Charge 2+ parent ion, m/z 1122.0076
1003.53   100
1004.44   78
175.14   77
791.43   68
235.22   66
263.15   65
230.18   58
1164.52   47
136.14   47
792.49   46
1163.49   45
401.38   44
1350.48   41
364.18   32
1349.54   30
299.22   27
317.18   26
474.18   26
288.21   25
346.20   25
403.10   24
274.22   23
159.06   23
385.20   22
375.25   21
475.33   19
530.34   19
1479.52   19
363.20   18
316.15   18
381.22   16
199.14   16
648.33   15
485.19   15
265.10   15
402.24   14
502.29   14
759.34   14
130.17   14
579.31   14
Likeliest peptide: VYTQSWEGEC(+57.02)PDNFELIR, very high, 99%
Modified residues: carbamidomethylation on C10
Chemical formula: C99H143N25O33S
Theoretical neutral mass: 2242.0001 Da
Bonds covered: 11 of 17
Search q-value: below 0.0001
Observed mass: 2242.001 Da
Order taken from the database: V1-Y2, Q4-S5, W6-E7, G8-E9, P11-D12, N13-F14
Peak annotations:
y1	175.14
y2	288.21
y3	401.38
y4	530.34
y6	791.43
y8	1003.53
y9	1163.49
y11	1349.54
b2	263.15
b3	364.18
b5	579.31
b3-H2O	346.20
b4-H2O	474.18
a2	235.22
imm(Y)	136.14
imm(W)	159.06
y3 13C	402.24
y8 13C	1004.44

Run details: Sample origin: Salmonella phage SPN3US. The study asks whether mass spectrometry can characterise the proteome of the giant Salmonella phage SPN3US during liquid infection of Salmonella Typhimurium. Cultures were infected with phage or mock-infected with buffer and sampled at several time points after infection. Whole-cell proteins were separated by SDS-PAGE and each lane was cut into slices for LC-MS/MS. The sample: material: cells; medium: M9CA medium with glucose. Digested with trypsin. MS instrument: Orbitrap Fusion Lumos. Expect fragment mass errors of up to 0.5 m/z.